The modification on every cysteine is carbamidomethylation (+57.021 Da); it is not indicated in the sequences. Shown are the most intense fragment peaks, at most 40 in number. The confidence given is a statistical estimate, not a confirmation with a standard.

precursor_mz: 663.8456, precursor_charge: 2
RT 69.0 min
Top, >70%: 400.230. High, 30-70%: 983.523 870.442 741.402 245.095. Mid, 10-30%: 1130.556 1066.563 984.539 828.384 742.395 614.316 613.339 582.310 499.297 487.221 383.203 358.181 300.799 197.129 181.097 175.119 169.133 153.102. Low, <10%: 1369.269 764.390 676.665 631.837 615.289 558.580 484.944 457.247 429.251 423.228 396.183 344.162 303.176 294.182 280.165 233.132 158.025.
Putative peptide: VPM[Oxidation]LEQNVPGAR 99%
Modified residues: oxidation on M3
Elemental formula: C56H95N17O18S
Theoretical neutral mass: 1325.6762 Da
Explained intensity: 81%
Bond coverage: 10 of 11
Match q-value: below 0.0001
Peak annotations:
- a2, 169.133
- y1, 175.119
- b2, 197.129
- PM[Oxidation] internal, 245.095
- b3-64, 280.165
- y3, 303.176
- b3, 344.162
- PM[Oxidation]L internal, 358.181
- y4-17, 383.203
- y4, 400.230
- a4, 429.251
- b4, 457.247
- PM[Oxidation]LE internal, 487.221
- y5, 499.297
- y11-64(2+), 582.310
- y6, 613.339
- y11(2+), 614.316
- y7, 741.402
- b7-64, 764.390
- b7, 828.384
- y8, 870.442
- y9, 983.523
- y10-64, 1066.563
- y10, 1130.556

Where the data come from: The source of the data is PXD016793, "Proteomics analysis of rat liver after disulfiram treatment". Sample species: Rattus norvegicus. Conditions of this sample: strain: Sprague-Dawley; material: liver; treatment: none (standard diet alone); dose: 0 mg/kg body weight; medium: standard diet; time: 12 weeks. Digestion of the proteins employed trypsin. Fragmentation was carried out by HCD, with Q Exactive as the instrument.